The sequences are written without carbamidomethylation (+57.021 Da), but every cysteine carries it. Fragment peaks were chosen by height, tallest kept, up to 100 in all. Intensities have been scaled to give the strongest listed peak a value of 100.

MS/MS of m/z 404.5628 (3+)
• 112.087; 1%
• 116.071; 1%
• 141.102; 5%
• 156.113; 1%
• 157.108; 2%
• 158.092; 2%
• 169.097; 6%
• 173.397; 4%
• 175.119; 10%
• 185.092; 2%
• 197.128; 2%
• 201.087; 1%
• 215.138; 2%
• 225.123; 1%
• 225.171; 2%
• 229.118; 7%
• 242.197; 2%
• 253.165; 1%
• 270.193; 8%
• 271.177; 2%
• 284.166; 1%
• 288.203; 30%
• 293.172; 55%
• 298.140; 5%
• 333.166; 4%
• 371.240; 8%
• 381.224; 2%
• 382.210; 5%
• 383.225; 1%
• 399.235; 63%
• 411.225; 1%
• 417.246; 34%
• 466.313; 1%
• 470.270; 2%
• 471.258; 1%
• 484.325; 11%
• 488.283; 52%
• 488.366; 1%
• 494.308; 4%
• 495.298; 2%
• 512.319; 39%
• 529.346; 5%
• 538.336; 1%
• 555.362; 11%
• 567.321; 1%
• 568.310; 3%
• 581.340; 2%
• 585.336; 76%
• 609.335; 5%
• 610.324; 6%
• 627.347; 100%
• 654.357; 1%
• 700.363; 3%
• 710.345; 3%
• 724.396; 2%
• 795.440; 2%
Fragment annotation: 112.087 (imm R-NH3) | 141.102 (int PA-CO) | 157.108 (y1-H2O+) | 158.092 (y1-NH3+) | 169.097 (int PA) | 175.119 (y1+) | 201.087 (int AE) | 229.118 (int LD) | 242.197 (a2+) | 253.165 (b2-NH3+) | 270.193 (b2+) | 271.177 (y2-NH3+) | 284.166 (y5-H2O++) | 288.203 (y2+) | 293.172 (y5++) | 298.140 (int PAE) | 371.240 (a3+) | 381.224 (b3-H2O+) | 382.210 (b3-NH3+) | 399.235 (b3+) | 411.225 (int PAEI) | 417.246 (y3+) | 470.270 (y4-H2O+) | 471.258 (y4-NH3+) | 484.325 (a4+) | 488.283 (y4+) | 494.308 (b4-H2O+) | 495.298 (b4-NH3+) | 512.319 (b4+) | 567.321 (y5-H2O+) | 568.310 (y5-NH3+) | 585.336 (y5+) | 609.335 (b5-H2O+) | 610.324 (b5-NH3+) | 627.347 (b5+) | 700.363 (y6+) | 724.396 (b6+) | 795.440 (b7+)
Sequence: RLELDPAEIR
Posterior probability: 0.99
PTMs: none
Error: -0.3 ppm
Explained intensity: 93%
Cleavages seen: 8 of 9
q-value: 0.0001

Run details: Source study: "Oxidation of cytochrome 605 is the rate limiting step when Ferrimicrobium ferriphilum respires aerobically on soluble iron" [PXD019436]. Sampled organism(s): Ferrimicrobium acidiphilum DSM 19497. Recorded for this sample: run type: fraction series; strain: DSM 19497; material: cells; fraction: basic reverse phase fraction 06. Protease for the digest: trypsin. Note that the data were acquired on Orbitrap Fusion with HCD fragmentation.